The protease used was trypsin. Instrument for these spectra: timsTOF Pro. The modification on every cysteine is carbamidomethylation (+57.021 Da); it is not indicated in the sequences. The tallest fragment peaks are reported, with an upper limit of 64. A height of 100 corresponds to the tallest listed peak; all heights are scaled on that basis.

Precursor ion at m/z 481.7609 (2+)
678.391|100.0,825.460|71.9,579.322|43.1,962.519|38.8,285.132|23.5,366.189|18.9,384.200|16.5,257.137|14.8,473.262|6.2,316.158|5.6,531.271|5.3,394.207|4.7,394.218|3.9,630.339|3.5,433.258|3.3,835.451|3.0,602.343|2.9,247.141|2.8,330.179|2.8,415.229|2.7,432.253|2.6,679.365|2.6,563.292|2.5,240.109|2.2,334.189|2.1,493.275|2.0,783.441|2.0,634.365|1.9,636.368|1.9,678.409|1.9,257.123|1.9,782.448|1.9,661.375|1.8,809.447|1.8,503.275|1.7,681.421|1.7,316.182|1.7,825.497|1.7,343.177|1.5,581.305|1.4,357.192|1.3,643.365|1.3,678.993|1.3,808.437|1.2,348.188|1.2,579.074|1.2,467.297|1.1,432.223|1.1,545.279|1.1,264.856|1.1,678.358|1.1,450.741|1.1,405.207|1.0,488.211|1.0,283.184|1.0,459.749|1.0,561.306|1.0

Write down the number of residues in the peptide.
The peptide is 8 residues long.

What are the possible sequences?
HFVFVTGR
Confidence: 0.99

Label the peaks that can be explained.
247.141 [int. FV], 257.137 [a2], 285.132 [b2], 316.158 [y3-NH3], 330.179 [int. FVT-H2O], 348.188 [int. FVT], 357.192 [b6-H2O++], 366.189 [b3-H2O], 384.200 [b3], 415.229 [y4-NH3], 432.253 [y4], 503.275 [a4], 531.271 [b4], 561.306 [y5-H2O], 579.322 [y5], 602.343 [a5], 630.339 [b5], 661.375 [y6-NH3], 678.391 [y6], 808.437 [y7-NH3], 825.460 [y7], 962.519 [parent]